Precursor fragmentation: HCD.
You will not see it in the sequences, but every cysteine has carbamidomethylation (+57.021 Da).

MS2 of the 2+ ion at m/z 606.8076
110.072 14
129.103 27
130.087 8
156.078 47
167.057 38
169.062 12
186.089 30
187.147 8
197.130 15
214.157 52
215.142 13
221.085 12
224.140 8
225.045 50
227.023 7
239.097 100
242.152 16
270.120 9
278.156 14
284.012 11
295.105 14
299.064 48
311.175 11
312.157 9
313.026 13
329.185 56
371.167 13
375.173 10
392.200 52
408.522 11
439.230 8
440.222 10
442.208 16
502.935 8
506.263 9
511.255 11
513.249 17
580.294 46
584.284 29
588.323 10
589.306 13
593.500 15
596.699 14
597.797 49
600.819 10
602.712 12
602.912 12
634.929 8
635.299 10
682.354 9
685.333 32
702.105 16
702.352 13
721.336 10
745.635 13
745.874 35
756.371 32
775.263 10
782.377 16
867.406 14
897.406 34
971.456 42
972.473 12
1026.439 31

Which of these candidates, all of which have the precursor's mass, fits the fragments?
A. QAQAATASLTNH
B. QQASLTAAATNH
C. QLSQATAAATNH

The answer is C.

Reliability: 0.99
Assignments:
110.072 → imm H
156.078 → y1
214.157 → a2
224.140 → b2-H2O
242.152 → b2
270.120 → y2
311.175 → b3-H2O
312.157 → b3-NH3
329.185 → b3
371.167 → y3
439.230 → b4-H2O
440.222 → b4-NH3
442.208 → y4
511.255 → b5-NH3
513.249 → y5
584.284 → y6
597.797 → prec-H2O^2
682.354 → b7-H2O
685.333 → y7
756.371 → y8
867.406 → y9-NH3
971.456 → y10